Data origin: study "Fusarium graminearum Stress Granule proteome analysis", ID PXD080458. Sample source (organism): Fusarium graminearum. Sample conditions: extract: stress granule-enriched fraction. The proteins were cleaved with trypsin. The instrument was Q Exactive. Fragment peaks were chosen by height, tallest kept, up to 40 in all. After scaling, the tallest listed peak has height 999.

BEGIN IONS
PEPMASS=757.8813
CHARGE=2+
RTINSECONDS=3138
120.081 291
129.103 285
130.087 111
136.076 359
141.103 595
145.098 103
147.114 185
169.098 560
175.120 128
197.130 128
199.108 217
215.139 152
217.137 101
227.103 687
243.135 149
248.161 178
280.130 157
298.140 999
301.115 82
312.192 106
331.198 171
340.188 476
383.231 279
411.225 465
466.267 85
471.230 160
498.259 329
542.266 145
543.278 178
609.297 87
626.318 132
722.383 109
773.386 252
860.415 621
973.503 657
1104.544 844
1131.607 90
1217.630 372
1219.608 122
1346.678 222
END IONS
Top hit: APEIMLSFQSYTK
P(correct): 99%
Not ruled out: none close
Modifications: none | Molecular formula: C69H107N15O21S | Precursor error: -0.4 ppm | Intensity explained: 88% | Order not shown by the fragments: A1-P2
Annotation:
120.081 imm. F
129.103 y(1)-H2O
130.087 y(1)-NH3
136.076 imm. Y
141.103 a(2)
147.114 y(1)
169.098 b(2)
199.108 int. PE-CO
215.139 int. EI-CO
227.103 int. PE
243.135 int. EI
248.161 y(2)
280.130 b(3)-H2O
298.140 b(3)
340.188 int. PEI
383.231 a(4)
411.225 b(4)
471.230 int. PEIM
498.259 y(4)
542.266 b(5)
609.297 y(5)-NH3
626.318 y(5)
773.386 y(6)
860.415 y(7)
973.503 y(8)
1104.544 b(10)
1217.630 y(10)
1346.678 y(11)